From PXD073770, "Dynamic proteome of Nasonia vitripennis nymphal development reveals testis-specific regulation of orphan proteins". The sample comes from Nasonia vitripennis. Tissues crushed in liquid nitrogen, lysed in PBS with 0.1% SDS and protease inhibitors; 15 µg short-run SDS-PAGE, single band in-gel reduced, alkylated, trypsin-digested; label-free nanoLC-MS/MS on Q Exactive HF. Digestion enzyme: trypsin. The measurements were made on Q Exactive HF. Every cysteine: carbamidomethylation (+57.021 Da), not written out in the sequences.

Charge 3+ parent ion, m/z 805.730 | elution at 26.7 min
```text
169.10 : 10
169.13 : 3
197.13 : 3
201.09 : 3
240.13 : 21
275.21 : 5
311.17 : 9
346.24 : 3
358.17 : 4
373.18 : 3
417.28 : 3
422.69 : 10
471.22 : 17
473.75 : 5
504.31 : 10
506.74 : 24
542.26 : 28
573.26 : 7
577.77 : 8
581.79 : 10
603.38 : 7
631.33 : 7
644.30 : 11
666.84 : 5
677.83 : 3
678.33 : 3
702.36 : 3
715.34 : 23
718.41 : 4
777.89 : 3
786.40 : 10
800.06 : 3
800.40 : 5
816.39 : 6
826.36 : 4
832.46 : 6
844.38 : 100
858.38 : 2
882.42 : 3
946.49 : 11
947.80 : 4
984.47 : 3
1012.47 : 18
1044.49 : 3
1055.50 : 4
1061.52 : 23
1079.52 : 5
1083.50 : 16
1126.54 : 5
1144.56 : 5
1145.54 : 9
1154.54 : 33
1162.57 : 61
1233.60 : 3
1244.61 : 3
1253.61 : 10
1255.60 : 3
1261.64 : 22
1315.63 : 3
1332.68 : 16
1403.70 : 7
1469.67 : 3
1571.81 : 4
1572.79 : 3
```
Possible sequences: {"RTDAEAAEPAAAVTDNNDVSAAKK": "99%"}
Mods: none
Molecular formula: C98H163N31O40
Matched intensity: 96%
Taxon: Nasonia vitripennis
Residues whose order the peaks leave open: R1-T2, A4-E5
Peak annotations:
y(2): 275.21
y(3): 346.24
y(4): 417.28
y(5): 504.31
y(6): 603.38
y(7): 718.41
y(8): 832.46
y(9): 946.49
y(9)++: 473.75
y(10): 1061.52
y(11): 1162.57
y(11)++: 581.79
y(12): 1261.64
y(12)++: 631.33
y(13): 1332.68
y(13)++: 666.84
y(14): 1403.70
y(14)++: 702.36
y(16): 1571.81
y(16)++: 786.40
y(22)++: 1079.52
b(3): 373.18
b(5): 573.26
b(6): 644.30
b(7): 715.34
b(7)++: 358.17
b(8): 844.38
b(8)++: 422.69
b(9)++: 471.22
b(10): 1012.47
b(10)++: 506.74
b(11): 1083.50
b(11)++: 542.26
b(12): 1154.54
b(12)++: 577.77
b(13): 1253.61
b(14)++: 677.83
b(15): 1469.67
y(10)-NH3: 1044.49
y(11)-H2O: 1144.56
y(11)-NH3: 1145.54
y(12)-NH3: 1244.61
y(13)-NH3: 1315.63
y(16)-NH3++: 777.89
b(8)-H2O: 826.36
a(8): 816.39
a(10): 984.47
a(12): 1126.54
precursor-NH3+++: 800.06
PA internal: 169.10
AE internal: 201.09
PAA internal: 240.13
PAAA internal: 311.17
b(14)++ iso1: 678.33
precursor-NH3+++ iso1: 800.40